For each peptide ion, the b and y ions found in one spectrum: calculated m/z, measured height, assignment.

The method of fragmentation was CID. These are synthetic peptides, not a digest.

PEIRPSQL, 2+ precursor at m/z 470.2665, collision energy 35
227.103	41	b2
260.160	3	y2
300.677	2	y5++
340.187	9	b3
340.690	3	b6++
347.193	1	y3
357.219	2	y6++
404.719	100	b7++
444.245	33	y4
496.288	48	b4
593.341	2	b5
600.346	22	y5
680.373	8	b6
713.430	81	y6
808.431	21	b7
842.473	19	y7

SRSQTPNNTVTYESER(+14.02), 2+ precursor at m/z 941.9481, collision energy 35
318.177	4	y2
331.172	6	b3
405.209	37	y3
443.212	1	b8++
459.231	11	b4
493.736	3	b9++
534.252	11	y4
543.270	3	b10++
560.279	22	b5
593.794	2	b11++
657.331	7	b6
662.312	6	y11++
675.326	2	b12++
697.315	20	y5
712.836	2	y12++
771.374	11	b7
776.866	1	y13++
783.363	1	b14++
798.363	31	y6
885.417	20	b8
897.431	27	y7
898.432	26	y15++
986.465	10	b9
998.479	24	y8
1085.533	42	b10
1112.522	11	y9
1186.581	17	b11
1226.565	6	y10
1323.618	100	y11
1349.644	15	b12
1424.665	16	y12
1478.687	57	b13
1552.724	2	y13
1565.719	6	b14
1639.756	25	y14
1694.762	66	b15

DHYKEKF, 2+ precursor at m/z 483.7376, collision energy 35
166.086	4	y1
253.093	36	b2
276.163	2	y4++
294.181	6	y2
401.198	100	b6++
416.156	9	b3
423.224	4	y3
426.224	81	y6++
544.251	4	b4
551.319	9	y4
673.294	7	b5
714.382	33	y5
801.389	4	b6

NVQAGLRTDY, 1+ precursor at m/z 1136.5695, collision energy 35
583.320	1	b6
724.362	1	y6
739.421	6	b7
795.400	3	y7
840.469	3	b8
923.458	1	y8
955.496	100	b9
1022.527	2	y9

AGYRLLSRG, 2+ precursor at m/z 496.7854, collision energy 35
232.140	4	y2
281.161	2	b5++
292.129	5	b3
319.172	26	y3
337.703	1	b6++
351.224	7	y6++
381.219	3	b7++
432.257	64	y4
448.230	31	b4
459.269	100	b8++
461.267	10	y8++
545.341	89	y5
561.314	11	b5
674.398	57	b6
761.430	20	b7

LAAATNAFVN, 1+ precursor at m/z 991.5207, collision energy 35
542.293	3	b6
564.278	3	y5
613.330	11	b7
665.325	4	y6
736.362	4	y7
760.399	29	b8
807.400	7	y8
859.467	100	b9